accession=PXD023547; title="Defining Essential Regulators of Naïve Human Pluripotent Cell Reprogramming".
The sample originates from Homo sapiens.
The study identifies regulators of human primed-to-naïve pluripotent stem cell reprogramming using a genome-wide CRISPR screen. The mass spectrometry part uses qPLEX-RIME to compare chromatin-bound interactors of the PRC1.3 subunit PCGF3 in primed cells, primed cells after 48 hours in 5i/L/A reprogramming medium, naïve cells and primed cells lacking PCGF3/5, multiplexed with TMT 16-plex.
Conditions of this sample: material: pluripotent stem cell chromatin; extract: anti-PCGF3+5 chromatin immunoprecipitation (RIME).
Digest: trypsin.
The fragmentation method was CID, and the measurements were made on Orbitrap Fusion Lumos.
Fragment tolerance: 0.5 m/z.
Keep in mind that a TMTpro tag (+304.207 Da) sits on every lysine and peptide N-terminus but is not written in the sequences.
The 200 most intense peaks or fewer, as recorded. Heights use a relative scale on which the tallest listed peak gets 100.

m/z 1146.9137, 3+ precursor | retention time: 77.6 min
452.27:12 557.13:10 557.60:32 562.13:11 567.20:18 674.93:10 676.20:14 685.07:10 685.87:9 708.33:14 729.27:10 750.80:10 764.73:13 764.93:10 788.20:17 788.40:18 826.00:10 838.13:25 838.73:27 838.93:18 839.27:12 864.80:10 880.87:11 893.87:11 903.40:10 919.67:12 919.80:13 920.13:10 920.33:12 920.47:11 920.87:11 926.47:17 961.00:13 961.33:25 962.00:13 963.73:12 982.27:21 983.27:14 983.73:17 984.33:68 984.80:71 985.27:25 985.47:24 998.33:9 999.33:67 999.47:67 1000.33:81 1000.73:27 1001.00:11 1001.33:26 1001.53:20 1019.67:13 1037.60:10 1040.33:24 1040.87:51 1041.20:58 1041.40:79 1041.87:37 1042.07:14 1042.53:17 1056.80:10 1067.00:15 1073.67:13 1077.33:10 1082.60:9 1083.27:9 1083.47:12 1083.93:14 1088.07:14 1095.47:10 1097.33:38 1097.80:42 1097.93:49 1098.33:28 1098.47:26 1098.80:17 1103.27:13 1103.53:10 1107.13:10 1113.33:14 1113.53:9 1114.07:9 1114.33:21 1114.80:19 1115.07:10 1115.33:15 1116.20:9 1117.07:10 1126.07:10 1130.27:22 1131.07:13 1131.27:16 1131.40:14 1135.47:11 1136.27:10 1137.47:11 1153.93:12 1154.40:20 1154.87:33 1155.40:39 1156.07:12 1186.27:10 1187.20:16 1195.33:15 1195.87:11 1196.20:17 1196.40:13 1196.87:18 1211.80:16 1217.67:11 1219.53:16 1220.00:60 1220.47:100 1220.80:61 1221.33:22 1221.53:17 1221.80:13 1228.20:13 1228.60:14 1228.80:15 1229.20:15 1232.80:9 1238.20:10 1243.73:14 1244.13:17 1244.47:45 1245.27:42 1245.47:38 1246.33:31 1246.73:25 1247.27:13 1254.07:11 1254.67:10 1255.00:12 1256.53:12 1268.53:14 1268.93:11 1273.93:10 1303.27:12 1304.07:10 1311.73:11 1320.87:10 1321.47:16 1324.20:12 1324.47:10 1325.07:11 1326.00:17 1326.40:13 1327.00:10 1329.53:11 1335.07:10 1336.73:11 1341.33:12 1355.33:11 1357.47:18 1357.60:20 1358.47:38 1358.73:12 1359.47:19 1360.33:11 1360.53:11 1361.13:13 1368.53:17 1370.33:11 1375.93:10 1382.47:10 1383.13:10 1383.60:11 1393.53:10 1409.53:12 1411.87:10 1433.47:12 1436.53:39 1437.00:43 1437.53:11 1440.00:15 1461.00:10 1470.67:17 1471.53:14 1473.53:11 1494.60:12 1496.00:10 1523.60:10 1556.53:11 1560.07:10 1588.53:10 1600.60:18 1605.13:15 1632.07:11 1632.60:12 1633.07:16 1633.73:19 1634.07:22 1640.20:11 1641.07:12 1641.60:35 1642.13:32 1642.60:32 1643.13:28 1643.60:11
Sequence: FN[Deamidated]KDQQSAFYEILNMPN[Deamidated]LNEEQR
Match probability: 45%
Could also be: FN[Deamidated]KDQQSAFYEILNMPNLN[Deamidated]EEQR [25%]; FN[Deamidated]KDQQSAFYEILNMPNLNEEQ[Deamidated]R [10%]; something else [20%]
Precursor neutral mass: 3437.719 Da
Labelled peaks under the best match:
788.20  y6
1000.33  y8 +PN[Deamidated]
1131.40  y9 +M
1245.47  y10 +N
1358.47  y11 +L
1600.60  y13 +EI
1220.80  y20^2
1437.00  y21^2 +K
567.20  b2 +FN[Deamidated]
999.33  b3 +K
557.60  b4^2 +D
984.80  b11^2
1041.40  b12^2 +I
1097.93  b13^2 +L
1154.87  b14^2 +N
1220.00  b15^2 +M
1268.53  b16^2 +P
1326.00  b17^2 +N[Deamidated]
1246.33  y10 M+1